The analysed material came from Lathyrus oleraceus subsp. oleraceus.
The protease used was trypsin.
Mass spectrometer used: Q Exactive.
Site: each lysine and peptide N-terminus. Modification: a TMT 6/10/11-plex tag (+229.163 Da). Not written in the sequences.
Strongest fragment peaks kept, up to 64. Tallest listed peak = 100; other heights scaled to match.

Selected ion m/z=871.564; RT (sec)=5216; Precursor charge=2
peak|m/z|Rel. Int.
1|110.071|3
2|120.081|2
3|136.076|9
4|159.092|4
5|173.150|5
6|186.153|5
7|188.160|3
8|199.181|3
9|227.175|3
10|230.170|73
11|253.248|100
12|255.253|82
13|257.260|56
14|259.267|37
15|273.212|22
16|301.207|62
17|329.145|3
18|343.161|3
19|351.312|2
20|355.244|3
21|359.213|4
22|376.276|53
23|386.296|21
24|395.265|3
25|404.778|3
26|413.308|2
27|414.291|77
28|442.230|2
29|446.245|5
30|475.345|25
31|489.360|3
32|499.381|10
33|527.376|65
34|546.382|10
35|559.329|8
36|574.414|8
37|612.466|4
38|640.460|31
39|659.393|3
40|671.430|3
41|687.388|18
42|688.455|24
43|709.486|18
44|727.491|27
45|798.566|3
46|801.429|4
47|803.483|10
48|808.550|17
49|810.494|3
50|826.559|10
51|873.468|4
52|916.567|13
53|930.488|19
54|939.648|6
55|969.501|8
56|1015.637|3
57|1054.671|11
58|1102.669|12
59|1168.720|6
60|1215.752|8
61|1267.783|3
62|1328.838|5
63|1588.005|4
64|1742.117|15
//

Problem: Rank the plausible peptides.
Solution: AIIISVIDNVVK, confident, 99%

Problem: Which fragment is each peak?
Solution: int(II-CO) 199.181, int(II) 227.175, whole tag 230.170, a1 273.212, b1 301.207, int(DNV) 329.145, int(IDN) 343.161, y1 376.276, a2 386.296, b2 414.291, int(VIDN) 442.230, y2 475.345, a3 499.381, b3 527.376, y3 574.414, a4 612.466, b4 640.460, y4-NH3 671.430, y4 688.455, b5-H2O 709.486, b5 727.491, a6 798.566, y5 803.483, b6-H2O 808.550, b6 826.559, y6 916.567, b7 939.648, y7 1015.637, b8 1054.671, y8 1102.669, b9 1168.720, y9 1215.752, b10 1267.783, y10 1328.838, prec 1742.117

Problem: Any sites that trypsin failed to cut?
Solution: Missed sites: 0.

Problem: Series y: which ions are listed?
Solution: y1, y2, y3, y4, y5, y6, y7, y8, y9 and y10.

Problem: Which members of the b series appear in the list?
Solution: b1, b2, b3, b4, b5, b6, b7, b8, b9 and b10.